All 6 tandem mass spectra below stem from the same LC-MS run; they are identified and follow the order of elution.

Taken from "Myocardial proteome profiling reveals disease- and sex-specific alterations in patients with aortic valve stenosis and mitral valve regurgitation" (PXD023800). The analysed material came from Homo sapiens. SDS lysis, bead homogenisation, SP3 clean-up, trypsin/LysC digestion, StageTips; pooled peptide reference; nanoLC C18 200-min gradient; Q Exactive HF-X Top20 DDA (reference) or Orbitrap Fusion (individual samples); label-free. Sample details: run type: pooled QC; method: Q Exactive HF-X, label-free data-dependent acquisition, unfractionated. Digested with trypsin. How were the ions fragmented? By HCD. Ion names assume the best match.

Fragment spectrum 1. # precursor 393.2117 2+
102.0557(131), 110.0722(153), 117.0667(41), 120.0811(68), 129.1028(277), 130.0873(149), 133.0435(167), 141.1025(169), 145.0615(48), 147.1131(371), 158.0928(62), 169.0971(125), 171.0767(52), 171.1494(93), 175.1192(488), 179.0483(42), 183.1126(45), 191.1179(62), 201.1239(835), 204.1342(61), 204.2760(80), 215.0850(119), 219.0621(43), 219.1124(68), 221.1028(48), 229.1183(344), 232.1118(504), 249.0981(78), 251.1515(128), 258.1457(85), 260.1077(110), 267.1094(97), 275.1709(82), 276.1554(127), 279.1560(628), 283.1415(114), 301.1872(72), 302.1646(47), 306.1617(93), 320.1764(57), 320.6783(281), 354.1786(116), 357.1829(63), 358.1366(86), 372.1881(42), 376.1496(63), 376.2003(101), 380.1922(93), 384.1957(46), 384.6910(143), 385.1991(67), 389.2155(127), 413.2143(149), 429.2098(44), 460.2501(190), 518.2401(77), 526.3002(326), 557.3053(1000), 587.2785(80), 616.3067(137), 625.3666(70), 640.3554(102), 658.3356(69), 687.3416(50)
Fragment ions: 147.1131 y1 +K, 204.1342 y2 +G, 275.1709 y3 +A, 389.2155 y4 +N, 460.2501 y5 +A, 557.3053 y6 +P, 279.1560 y6 2+, 229.1183 b2 +VE, 129.1028 y1-H2O, 130.0873 y1-NH3, 258.1457 y3-NH3, 372.1881 y4-NH3, 201.1239 a2, 141.1025 int PA-CO, 169.0971 int PA, 283.1415 int PAN, 354.1786 int PANA, 102.0557 E immonium
Hits:
  VEPANAGK (prob. 99%)
Calculated mass: 784.4079 Da
Matched intensity: 49%
Bond coverage: 6 of 7
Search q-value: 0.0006
Protein: Titin (TTN, Q8WZ42)
Precursor neutral mass: 784.409 Da

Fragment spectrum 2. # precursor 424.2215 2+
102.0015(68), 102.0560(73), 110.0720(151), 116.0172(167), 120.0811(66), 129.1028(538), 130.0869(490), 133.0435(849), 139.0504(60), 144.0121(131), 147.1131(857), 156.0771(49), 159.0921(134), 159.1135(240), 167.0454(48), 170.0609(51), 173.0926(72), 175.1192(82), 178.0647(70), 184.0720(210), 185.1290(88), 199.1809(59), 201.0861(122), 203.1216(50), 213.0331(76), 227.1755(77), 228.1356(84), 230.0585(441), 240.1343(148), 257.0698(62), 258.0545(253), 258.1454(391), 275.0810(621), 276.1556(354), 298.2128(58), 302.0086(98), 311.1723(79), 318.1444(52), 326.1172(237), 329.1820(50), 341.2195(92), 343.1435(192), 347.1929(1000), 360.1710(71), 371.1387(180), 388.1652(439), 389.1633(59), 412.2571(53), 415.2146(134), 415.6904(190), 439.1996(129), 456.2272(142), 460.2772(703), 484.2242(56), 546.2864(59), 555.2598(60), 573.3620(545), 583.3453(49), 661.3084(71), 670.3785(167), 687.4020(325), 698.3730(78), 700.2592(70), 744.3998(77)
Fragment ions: 147.1131 y1 +K, 276.1556 y2 +E, 347.1929 y3 +A, 460.2772 y4 +L, 573.3620 y5 +L, 687.4020 y6 +N, 275.0810 b2 +C[Carbamidomethyl]N, 388.1652 b3 +L, 129.1028 y1-H2O, 130.0869 y1-NH3, 258.1454 y2-H2O, 329.1820 y3-H2O, 670.3785 y6-NH3, 257.0698 b2-H2O, 258.0545 b2-NH3, 371.1387 b3-NH3, 484.2242 b4-NH3, 555.2598 b5-NH3, 133.0435 a1, 360.1710 a3, 415.2146 precursor-H2O 2+, 173.0926 int AE-CO, 185.1290 int LA, 199.1809 int LL-CO, 201.0861 int AE, 227.1755 int LL, 228.1356 int NL, 298.2128 int LLA, 341.2195 int NLL, 412.2571 int NLLA, 102.0560 E immonium
Hits:
  C[Carbamidomethyl]NLLAEK (prob. 99%)
Calculated mass: 846.4269 Da
Matched intensity: 70%
Bond coverage: 6 of 6
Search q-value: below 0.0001
Precursor neutral mass: 846.428 Da

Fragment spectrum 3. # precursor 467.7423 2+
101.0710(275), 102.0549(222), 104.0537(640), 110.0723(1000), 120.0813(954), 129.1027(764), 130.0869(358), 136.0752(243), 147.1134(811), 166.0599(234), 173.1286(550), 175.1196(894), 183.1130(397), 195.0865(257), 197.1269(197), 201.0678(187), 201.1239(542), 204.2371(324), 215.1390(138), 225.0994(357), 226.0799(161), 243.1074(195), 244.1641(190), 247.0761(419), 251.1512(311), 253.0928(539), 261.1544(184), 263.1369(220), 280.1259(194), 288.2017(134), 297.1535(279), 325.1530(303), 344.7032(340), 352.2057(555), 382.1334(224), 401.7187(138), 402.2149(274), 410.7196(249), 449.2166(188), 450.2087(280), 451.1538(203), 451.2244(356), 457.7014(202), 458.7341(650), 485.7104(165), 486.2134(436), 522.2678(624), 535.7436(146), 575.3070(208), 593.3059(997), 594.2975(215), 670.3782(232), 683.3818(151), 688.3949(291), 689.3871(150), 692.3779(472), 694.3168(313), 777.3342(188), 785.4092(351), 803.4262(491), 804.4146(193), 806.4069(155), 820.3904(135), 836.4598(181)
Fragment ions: 175.1196 y1 +R, 451.2244 y3 +FE, 522.2678 y4 +A, 593.3059 y5 +A, 297.1535 y5 2+, 692.3779 y6 +V, 806.4069 y7 +N, 243.1074 b2 +QN, 225.0994 b2-H2O, 226.0799 b2-NH3, 325.1530 b3-NH3, 101.0710 a1, 458.7341 precursor-H2O 2+, 102.0549 E immonium, 120.0813 F immonium
Hits:
  QNVAAFER (prob. 99%)
Calculated mass: 933.4668 Da
Matched intensity: 31%
Bond coverage: 6 of 7
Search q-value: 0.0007
Protein: Coenzyme Q-binding protein COQ10 homolog A, mitochondrial (COQ10A, Q96MF6)
Precursor neutral mass: 933.470 Da

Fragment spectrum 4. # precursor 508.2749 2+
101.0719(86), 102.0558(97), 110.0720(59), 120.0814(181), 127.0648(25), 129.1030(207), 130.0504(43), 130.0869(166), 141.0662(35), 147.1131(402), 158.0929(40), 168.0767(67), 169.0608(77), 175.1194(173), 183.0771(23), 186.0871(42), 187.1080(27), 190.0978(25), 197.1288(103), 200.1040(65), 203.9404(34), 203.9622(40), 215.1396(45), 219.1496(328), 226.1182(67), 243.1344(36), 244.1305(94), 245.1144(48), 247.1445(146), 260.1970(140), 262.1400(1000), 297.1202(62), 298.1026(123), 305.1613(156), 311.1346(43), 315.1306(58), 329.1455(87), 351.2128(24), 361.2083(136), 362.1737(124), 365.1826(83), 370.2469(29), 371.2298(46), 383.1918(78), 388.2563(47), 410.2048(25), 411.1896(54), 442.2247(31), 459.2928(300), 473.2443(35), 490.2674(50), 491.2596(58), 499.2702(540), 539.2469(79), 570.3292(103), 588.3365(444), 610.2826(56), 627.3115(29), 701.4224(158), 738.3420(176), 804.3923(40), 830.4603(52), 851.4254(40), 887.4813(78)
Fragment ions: 147.1131 y1 +K, 260.1970 y2 +I, 388.2563 y3 +Q, 459.2928 y4 +A, 588.3365 y5 +E, 701.4224 y6 +I, 351.2128 y6 2+, 830.4603 y7 +E, 887.4813 y8 +G, 186.0871 b2 +QG, 315.1306 b3 +E, 129.1030 y1-H2O, 130.0869 y1-NH3, 370.2469 y3-H2O, 371.2298 y3-NH3, 570.3292 y5-H2O, 168.0767 b2-H2O, 169.0608 b2-NH3, 297.1202 b3-H2O, 298.1026 b3-NH3, 410.2048 b4-H2O, 411.1896 b4-NH3, 539.2469 b5-H2O, 610.2826 b6-H2O, 738.3420 b7-H2O, 851.4254 b8-H2O, 101.0719 a1, 158.0929 a2, 499.2702 precursor-H2O 2+, 200.1040 int AQ, 215.1396 int EI-CO, 243.1344 int EI, 311.1346 int EAQ-H2O, 329.1455 int EAQ, 102.0558 E immonium
Hits:
  QGEIEAQIK (prob. 99%)
Calculated mass: 1014.5346 Da
Matched intensity: 56%
Bond coverage: 8 of 8
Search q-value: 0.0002
Protein: Dystrophin (DMD, P11532)
Precursor neutral mass: 1014.535 Da

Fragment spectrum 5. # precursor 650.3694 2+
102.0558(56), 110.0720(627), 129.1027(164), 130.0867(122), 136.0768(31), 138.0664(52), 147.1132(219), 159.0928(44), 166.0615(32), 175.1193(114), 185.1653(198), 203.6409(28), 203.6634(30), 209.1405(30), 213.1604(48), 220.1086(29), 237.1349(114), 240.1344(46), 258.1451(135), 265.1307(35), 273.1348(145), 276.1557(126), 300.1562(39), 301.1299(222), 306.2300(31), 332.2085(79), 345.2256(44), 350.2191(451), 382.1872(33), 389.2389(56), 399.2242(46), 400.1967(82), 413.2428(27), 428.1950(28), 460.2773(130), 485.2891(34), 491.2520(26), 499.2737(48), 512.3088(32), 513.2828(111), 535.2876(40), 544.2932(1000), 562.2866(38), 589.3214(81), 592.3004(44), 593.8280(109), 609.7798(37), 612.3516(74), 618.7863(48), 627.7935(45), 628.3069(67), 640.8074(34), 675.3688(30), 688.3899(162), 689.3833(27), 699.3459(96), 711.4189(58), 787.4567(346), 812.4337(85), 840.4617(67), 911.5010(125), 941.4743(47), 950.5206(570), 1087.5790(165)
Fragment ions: 147.1132 y1 +K, 276.1557 y2 +E, 389.2389 y3 +L, 460.2773 y4 +A, 589.3214 y5 +E, 688.3899 y6 +V, 787.4567 y7 +V, 950.5206 y8 +Y, 1087.5790 y9 +H, 544.2932 y9 2+, 593.8280 y10 2+ +V, 213.1604 b2 +IV, 350.2191 b3 +H, 513.2828 b4 +Y, 612.3516 b5 +V, 711.4189 b6 +V, 840.4617 b7 +E, 911.5010 b8 +A, 129.1027 y1-H2O, 130.0867 y1-NH3, 258.1451 y2-H2O, 535.2876 y9-H2O 2+, 332.2085 b3-H2O, 185.1653 a2, 485.2891 a4, 209.1405 int VH-CO, 237.1349 int VH, 273.1348 int HY-CO, 300.1562 int VEA, 301.1299 int HY, 399.2242 int VVEA, 400.1967 int VHY, 413.2428 int VEAL, 491.2520 int YVVE, 102.0558 E immonium, 110.0720 H immonium, 136.0768 Y immonium
Hits:
  IVHYVVEALEK (prob. 99%)
Calculated mass: 1298.7234 Da
Matched intensity: 83%
Bond coverage: 10 of 10
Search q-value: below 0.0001
Protein: Titin (TTN, Q8WZ42)
Precursor neutral mass: 1298.724 Da

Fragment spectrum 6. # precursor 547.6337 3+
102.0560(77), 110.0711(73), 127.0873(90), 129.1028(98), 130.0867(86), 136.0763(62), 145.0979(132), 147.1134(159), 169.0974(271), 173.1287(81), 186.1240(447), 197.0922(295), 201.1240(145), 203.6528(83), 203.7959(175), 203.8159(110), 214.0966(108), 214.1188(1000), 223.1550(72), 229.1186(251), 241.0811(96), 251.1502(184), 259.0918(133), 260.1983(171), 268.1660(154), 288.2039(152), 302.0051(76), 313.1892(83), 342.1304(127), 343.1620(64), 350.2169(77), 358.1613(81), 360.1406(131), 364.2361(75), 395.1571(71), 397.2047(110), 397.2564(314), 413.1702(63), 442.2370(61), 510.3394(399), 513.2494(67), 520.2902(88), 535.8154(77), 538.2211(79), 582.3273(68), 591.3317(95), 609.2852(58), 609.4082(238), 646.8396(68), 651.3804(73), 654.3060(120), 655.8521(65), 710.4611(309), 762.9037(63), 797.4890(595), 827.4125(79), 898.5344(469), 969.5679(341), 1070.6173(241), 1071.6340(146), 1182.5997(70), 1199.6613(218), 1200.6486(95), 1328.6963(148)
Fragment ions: 147.1134 y1 +K, 260.1983 y2 +I, 397.2564 y3 +H, 510.3394 y4 +L, 609.4082 y5 +V, 710.4611 y6 +T, 797.4890 y7 +S, 898.5344 y8 +T, 969.5679 y9 +A, 1070.6173 y10 +T, 535.8154 y10 2+, 1199.6613 y11 +E, 1328.6963 y12 +E, 214.1188 b2 +VN, 313.1892 b3 +V, 442.2370 b4 +E, 129.1028 y1-H2O, 130.0867 y1-NH3, 591.3317 y11-H2O 2+, 655.8521 y12-H2O 2+, 762.9037 y14-NH3 2+, 197.0922 b2-NH3, 654.3060 b6-H2O, 186.1240 a2, 173.1287 int TV-CO, 201.1240 int TV, 223.1550 int LH-CO, 229.1186 int VE, 241.0811 int EE-H2O, 251.1502 int LH, 259.0918 int EE, 342.1304 int EET-H2O, 343.1620 int NVE, 350.2169 int VLH, 358.1613 int VEE, 360.1406 int EET, 364.2361 int LHI, 102.0560 E immonium, 110.0711 H immonium
Hits:
  VNVEETATSTVLHIK (prob. 99%)
Calculated mass: 1639.8781 Da
Matched intensity: 75%
Bond coverage: 13 of 14
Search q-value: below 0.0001
Protein: Titin (TTN, Q8WZ42)
Precursor neutral mass: 1639.879 Da